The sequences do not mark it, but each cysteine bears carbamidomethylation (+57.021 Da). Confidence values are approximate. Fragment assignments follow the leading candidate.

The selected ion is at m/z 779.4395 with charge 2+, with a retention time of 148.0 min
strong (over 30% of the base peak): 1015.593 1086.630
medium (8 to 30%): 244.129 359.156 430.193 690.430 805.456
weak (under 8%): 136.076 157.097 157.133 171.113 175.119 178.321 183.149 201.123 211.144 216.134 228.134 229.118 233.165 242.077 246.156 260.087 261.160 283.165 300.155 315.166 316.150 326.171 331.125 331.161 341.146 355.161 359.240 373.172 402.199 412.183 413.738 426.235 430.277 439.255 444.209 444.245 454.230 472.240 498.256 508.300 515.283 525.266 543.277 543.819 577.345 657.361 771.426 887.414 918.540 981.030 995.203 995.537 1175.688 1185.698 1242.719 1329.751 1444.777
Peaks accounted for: 157.097 [GV internal]; 171.113 [VA internal]; 175.119 [y1]; 183.149 [PL-CO internal]; 201.123 [a2]; 211.144 [PL internal]; 228.134 [GVA internal]; 229.118 [b2]; 233.165 [LF-CO internal]; 242.077 [DSG-H2O internal]; 244.129 [SGV internal]; 246.156 [y2]; 260.087 [DSG internal]; 261.160 [LF internal]; 315.166 [SGVA internal]; 316.150 [b3]; 326.171 [PLD internal]; 355.161 [b4-H2O]; 359.156 [DSGV internal]; 359.240 [y3]; 373.172 [b4]; 430.277 [y4]; 439.255 [PLDL internal]; 444.245 [a5]; 454.230 [b5-H2O]; 472.240 [b5]; 508.300 [y9(2+)]; 515.283 [a6]; 525.266 [b6-H2O]; 543.277 [b6]; 543.819 [y10(2+)]; 577.345 [y5]; 657.361 [PLDLFA internal]; 690.430 [y6]; 805.456 [y7]; 918.540 [y8]; 1015.593 [y9]; 1086.630 [y10]; 1185.698 [y11]; 1242.719 [y12]; 1329.751 [y13]; 1444.777 [y14]
Top candidate: IDSGVAPLDLFAIAR
Match probability: 99%
Chemical formula: C71H116N18O21
Mass error: +5.3 ppm
Cleavages seen: 14 of 14
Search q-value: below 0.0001
Measured neutral mass: 1556.864 Da

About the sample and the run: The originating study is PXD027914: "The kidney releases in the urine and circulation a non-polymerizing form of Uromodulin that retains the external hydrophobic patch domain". The sample: organism: Homo sapiens; method: Orbitrap Fusion Lumos, trypsin digest, EThcD. The digest was prepared with trypsin. The data were collected using HCD fragmentation.